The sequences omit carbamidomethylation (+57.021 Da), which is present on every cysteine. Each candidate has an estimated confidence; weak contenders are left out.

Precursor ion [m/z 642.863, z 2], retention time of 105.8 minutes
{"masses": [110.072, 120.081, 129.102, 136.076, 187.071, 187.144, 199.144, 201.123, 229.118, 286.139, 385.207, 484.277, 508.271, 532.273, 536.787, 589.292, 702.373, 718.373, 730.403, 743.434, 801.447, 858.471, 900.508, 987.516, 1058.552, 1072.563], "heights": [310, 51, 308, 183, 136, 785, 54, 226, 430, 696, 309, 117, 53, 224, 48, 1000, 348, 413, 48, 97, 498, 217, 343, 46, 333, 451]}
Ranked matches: {"GEVVVVLGPSGSGK": "99%"}
Modifications: none; Intensity explained: 61%; Order not fixed by the main ion series: G1-E2, P9-K14
Annotation:
129.10 → y1-H2O
187.07 → b2
199.14 → internal VV
201.12 → internal EV-CO
229.12 → internal EV
286.14 → b3
385.21 → b4
484.28 → b5
532.27 → y6
589.29 → y7
702.37 → y8
801.45 → y9
900.51 → y10

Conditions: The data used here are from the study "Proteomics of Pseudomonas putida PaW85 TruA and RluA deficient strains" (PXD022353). Taxon: Pseudomonas putida KT2440. Conditions of this sample: strain: PaW85 (KT2440 isogenic); material: whole cells; genotype: wild type; medium: M9 glucose + casamino acids; time: mid-log phase. Proteolytic enzyme: trypsin. Data acquired on LTQ Orbitrap XL.